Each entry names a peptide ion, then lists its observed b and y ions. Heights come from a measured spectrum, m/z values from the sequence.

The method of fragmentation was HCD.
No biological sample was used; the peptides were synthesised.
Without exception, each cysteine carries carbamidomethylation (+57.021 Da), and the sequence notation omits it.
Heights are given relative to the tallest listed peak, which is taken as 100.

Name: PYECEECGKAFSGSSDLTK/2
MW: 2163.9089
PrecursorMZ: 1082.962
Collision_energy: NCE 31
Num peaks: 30
147.11 14 y1
248.16 50 y2
261.12 57 b2
361.24 43 y3
390.17 64 b3
550.20 32 b4
563.30 36 y5
650.34 18 y6
679.24 32 b5
707.36 43 y7
794.39 82 y8
808.28 46 b6
888.38 71 y16++
902.84 82 b16++
941.46 82 y9
952.90 82 y17++
968.31 29 b7
1009.91 25 b18++
1012.49 100 y10
1034.44 57 y18++
1140.59 29 y11
1153.43 57 b9
1197.61 57 y12
1224.47 36 b10
1357.64 71 y13
1371.53 43 b11
1486.68 54 y14
1615.73 29 y15
1775.76 36 y16
1804.68 29 b16

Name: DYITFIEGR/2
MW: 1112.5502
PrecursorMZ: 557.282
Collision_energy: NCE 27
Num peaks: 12
232.14 8 y2
279.10 62 b2
311.17 1 y5++
361.18 10 y3
361.70 1 y6++
392.18 11 b3
418.24 4 y7++
474.27 21 y4
493.23 7 b4
621.34 38 y5
722.38 100 y6
835.47 32 y7

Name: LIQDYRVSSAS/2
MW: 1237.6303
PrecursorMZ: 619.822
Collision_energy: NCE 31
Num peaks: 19
106.05 9 y1
177.09 8 y2
227.18 32 b2
264.12 3 y3
355.23 6 b3
470.26 3 b4
506.74 7 y9++
531.78 2 b9++
563.28 6 y10++
606.32 6 y6
769.38 37 y7
789.43 5 b6
884.41 46 y8
888.49 3 b7
975.53 6 b8
1012.47 100 y9
1062.56 6 b9
1125.55 8 y10
1133.59 4 b10

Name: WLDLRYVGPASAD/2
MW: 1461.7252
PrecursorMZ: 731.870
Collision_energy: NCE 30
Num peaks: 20
134.04 36 y1
205.08 43 y2
292.11 31 y3
300.17 42 b2
415.20 28 b3
460.20 48 y5
517.23 68 y6
528.28 10 b4
586.32 18 b10++
629.83 18 b11++
684.38 26 b5
847.45 24 b6
935.46 22 y9
946.51 91 b7
1003.54 87 b8
1048.54 32 y10
1163.57 100 y11
1171.63 50 b10
1258.66 22 b11
1276.65 26 y12

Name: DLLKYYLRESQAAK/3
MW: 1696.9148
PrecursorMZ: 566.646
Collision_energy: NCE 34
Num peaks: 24
147.11 56 y1
218.15 24 y2
229.12 78 b2
289.19 10 y3
342.20 9 b3
395.21 1 y7++
451.76 3 y8++
470.30 2 b4
504.28 3 y5
533.29 17 y9++
597.83 2 b9++
614.82 99 y10++
633.36 6 b5
641.35 5 b10++
678.87 100 y11++
705.37 10 b11++
735.41 69 y12++
740.89 10 b12++
776.41 4 b13++
789.42 2 y7
796.42 2 b6
902.51 2 y8
1065.57 5 y9
1228.63 5 y10

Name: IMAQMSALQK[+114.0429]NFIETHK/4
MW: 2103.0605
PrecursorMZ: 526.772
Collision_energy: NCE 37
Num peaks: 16
147.11 62 y1
245.13 61 b2
284.17 57 y2
314.18 10 y5++
385.22 70 y3
444.23 38 b4
514.26 100 y4
565.80 18 y8++
627.35 64 y5
629.83 13 y9++
686.37 15 y10++
765.41 15 y12++
774.41 57 y6
888.46 75 y7
1130.60 47 y8
1258.65 22 y9

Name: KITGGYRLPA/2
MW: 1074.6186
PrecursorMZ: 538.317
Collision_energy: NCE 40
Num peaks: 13
187.11 13 y2
242.19 8 b2
300.19 3 y3
343.23 1 b3
388.72 1 b7++
456.29 2 y4
619.36 2 y5
620.34 9 b6
676.38 5 y6
733.40 26 y7
776.44 1 b7
834.45 100 y8
947.53 27 y9

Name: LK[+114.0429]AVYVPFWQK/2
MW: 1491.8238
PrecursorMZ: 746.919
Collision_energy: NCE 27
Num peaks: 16
147.11 7 y1
275.17 6 y2
356.23 32 b2
427.27 19 b3
461.25 7 y3
526.33 19 b4
689.40 11 b5
690.38 26 y10++
705.37 77 y5
788.47 25 b6
804.44 22 y6
967.50 42 y7
1032.59 7 b8
1066.57 31 y8
1137.61 100 y9
1218.67 8 b9

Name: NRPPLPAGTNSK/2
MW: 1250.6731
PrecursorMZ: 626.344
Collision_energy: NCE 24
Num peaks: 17
147.11 15 y1
234.14 20 y2
271.15 76 b2
348.19 12 y3
449.24 4 y4
491.27 11 y10++
506.26 14 y5
553.29 17 b11++
569.32 3 y11++
578.34 82 b5
674.35 62 y7
746.43 19 b7
803.45 9 b8
904.50 10 b9
981.54 100 y10
1018.54 27 b10
1105.57 19 b11

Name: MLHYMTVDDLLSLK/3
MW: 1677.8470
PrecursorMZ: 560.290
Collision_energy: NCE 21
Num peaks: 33
147.11 6 y1
245.13 3 b2
260.20 3 y2
287.20 3 y5++
338.65 1 b5++
344.72 2 y6++
347.23 16 y3
382.19 2 b3
389.17 9 b6++
402.23 11 y7++
438.71 8 b7++
451.76 7 y8++
460.31 30 y4
496.22 18 b8++
502.29 3 y9++
545.25 5 b4
553.74 12 b9++
573.40 15 y5
610.28 4 b10++
649.34 1 y11++
666.82 2 b11++
676.29 9 b5
688.42 26 y6
717.87 3 y12++
774.41 5 y13++
777.34 38 b6
803.45 100 y7
876.41 7 b7
902.52 14 y8
991.44 3 b8
1003.57 5 y9
1106.46 11 b9
1219.55 2 b10

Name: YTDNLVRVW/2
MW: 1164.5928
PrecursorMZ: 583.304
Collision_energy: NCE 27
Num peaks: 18
205.10 17 y1
265.12 32 b2
304.17 10 y2
380.15 6 b3
431.72 10 b7++
460.27 38 y3
481.26 2 b8++
494.19 7 b4
501.77 3 y8++
559.34 67 y4
607.27 11 b5
672.42 20 y5
706.34 2 b6
786.46 31 y6
862.44 14 b7
901.49 100 y7
961.51 16 b8
1002.54 34 y8

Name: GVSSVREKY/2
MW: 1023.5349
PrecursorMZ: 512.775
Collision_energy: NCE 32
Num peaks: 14
157.10 21 b2
182.08 8 y1
244.13 4 b3
310.18 2 y2
391.21 3 y6++
434.73 24 y7++
484.26 3 y8++
586.33 2 b6
595.32 6 y4
694.39 9 y5
715.37 3 b7
781.42 20 y6
843.47 7 b8
868.45 100 y7